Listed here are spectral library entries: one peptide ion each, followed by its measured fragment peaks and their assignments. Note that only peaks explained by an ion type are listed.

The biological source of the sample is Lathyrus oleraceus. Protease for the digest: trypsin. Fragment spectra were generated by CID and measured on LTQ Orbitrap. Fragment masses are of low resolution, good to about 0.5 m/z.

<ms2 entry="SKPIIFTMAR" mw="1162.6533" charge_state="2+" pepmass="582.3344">
<mass>198.06 216.10 474.97 478.26 573.48 625.35 626.36 738.36 739.41 851.47 852.53 948.51 949.49</mass>
<rel>4 13 34 4 4 12 3 12 4 3 1 100 46</rel>
<assignment>"b2-H2O" "b2" "y8(2+)" "y4" "parent-H2O(2+)" "y5" "y5 isotope" "y6" "y6 isotope" "y7" "y7 isotope" "y8" "y8 isotope"</assignment>
</ms2>
Match probability: 0.99

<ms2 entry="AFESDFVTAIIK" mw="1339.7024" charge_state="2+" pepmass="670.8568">
<mass>260.23 444.35 545.31 550.12 644.45 661.82 791.53 796.36 897.34 906.44 968.16 993.47 1081.43 1122.47 1194.39</mass>
<rel>19 35 62 32 58 60 47 35 33 38 28 92 55 100 44</rel>
<assignment>"y2" "y4" "y5" "b5" "y6" "parent-H2O(2+)" "y7" "b7" "b8" "y8" "b9" "y9" "b10" "y10" "b11"</assignment>
</ms2>
Match probability: 0.99

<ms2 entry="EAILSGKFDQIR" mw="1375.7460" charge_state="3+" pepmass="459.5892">
<mass>288.28 409.13 410.21 416.27 432.37 475.88 496.23 497.35 531.29 532.45 588.85 678.35</mass>
<rel>3 25 4 5 74 100 18 1 5 36 5 2</rel>
<assignment>"y2" "b4-H2O" "b4-H2O isotope" "y3" "y7(2+)" "y8(2+)" "b5-H2O" "b5-H2O isotope" "y4" "y9(2+)" "y10(2+)" "y5"</assignment>
</ms2>
Match probability: 0.99

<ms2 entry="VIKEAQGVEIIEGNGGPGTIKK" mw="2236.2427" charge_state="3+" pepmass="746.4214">
<mass>464.77 470.36 642.58 676.01 700.31 706.94 713.70 785.19 849.14 871.59 884.78 911.51 928.51 929.54 939.94 940.68 949.26 954.43 1013.33 1057.55 1058.56 1067.55 1068.54 1170.55 1171.64</mass>
<rel>3 5 3 100 3 2 13 12 6 2 34 3 10 3 6 11 64 4 60 6 2 4 1 2 1</rel>
<assignment>"y10(2+)" "b4" "y13(2+)" "y20(3+)" "y7" "y14(2+)" "y21(3+)" "y16(2+)" "y17(2+)" "y9" "y18(2+)" "y10-NH3" "y10" "y10 isotope" "y19-H2O(2+)" "y19-NH3(2+)" "y19(2+)" "b9" "y20(2+)" "y11" "y11 isotope" "b10" "b10 isotope" "y12" "y12 isotope"</assignment>
</ms2>
Match probability: 0.99